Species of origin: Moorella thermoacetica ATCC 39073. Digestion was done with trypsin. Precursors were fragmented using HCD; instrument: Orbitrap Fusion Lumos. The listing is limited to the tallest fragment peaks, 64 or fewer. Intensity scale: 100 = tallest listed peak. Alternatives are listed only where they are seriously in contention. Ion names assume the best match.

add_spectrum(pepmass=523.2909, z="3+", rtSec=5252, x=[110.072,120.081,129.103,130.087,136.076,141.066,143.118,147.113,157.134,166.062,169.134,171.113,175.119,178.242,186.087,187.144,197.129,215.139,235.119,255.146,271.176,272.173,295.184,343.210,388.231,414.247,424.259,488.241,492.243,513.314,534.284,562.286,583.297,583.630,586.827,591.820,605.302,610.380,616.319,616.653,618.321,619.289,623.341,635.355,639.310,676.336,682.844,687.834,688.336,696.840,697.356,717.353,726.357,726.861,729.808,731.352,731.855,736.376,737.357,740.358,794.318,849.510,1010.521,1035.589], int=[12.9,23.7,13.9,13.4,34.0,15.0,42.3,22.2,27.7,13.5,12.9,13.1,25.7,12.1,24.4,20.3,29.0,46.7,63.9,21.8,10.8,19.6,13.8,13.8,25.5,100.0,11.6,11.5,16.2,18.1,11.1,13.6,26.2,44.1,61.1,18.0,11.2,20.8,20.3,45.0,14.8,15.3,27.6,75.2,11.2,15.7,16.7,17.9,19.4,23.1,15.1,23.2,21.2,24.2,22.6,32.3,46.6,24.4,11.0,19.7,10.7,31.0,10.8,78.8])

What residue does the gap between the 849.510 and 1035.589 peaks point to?
The residue matching the gap of 186.079 is tryptophan (W), residue mass 186.079.

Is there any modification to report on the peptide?
No reportable modification.

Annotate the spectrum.
147.113 y1, 623.341 y5, 849.510 y7, 1035.589 y8, 586.827 y9++, 635.355 y10++, 186.087 b3, 129.103 y1-H2O, 130.087 y1-NH3, 534.284 internal LPHW, 110.072 imm(H), 136.076 imm(Y)

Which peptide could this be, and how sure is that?
GGALPHWLLYEAIK (prob. 0.99)

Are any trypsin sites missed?
No.

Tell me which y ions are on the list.
y1, y5, y7, y8, y9 and y10.

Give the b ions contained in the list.
b3.

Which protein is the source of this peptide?
CRISPR-associated protein, Csd1 family (Moth_0496, Q2RL63), residues 382 to 395 (other genes whose proteins hold it: 2).